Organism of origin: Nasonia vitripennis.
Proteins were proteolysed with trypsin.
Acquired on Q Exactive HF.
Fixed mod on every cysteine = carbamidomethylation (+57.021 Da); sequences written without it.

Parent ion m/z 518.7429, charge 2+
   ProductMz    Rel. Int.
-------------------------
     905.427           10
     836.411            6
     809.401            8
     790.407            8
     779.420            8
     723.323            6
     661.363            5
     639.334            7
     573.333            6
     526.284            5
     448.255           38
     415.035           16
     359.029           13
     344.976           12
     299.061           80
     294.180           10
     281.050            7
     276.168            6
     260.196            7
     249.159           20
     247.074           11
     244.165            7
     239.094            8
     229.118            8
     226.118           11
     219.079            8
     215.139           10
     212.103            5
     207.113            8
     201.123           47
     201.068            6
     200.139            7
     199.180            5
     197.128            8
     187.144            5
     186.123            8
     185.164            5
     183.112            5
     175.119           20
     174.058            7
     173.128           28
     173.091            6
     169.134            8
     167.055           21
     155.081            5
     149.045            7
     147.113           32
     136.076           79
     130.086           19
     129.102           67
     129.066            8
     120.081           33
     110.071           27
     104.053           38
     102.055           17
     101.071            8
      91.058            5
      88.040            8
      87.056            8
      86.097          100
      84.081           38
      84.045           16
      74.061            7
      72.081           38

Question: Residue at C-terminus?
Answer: Lysine [K].

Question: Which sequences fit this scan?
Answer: MDENVPGFK, 99%

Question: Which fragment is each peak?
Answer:
72.081 imm. V
84.045 imm. E-H2O
84.081 imm. K-NH3
87.056 imm. N
88.040 imm. D
102.055 imm. E
104.053 imm. M
120.081 imm. F
129.102 y1-H2O
130.086 y1-NH3
147.113 y1
219.079 a2
247.074 b2
276.168 y2-H2O
294.180 y2
448.255 y4
661.363 y6
790.407 y7
905.427 y8

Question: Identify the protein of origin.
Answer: P-type domain-containing protein (A0A7M7TAM9), residues 301 to 309.

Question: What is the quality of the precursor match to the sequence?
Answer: Taking 518.7420 as the calculated m/z, the error equals +1.7 ppm.

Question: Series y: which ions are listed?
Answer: y1, y2, y4, y6, y7 and y8.

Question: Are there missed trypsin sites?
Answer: No, none.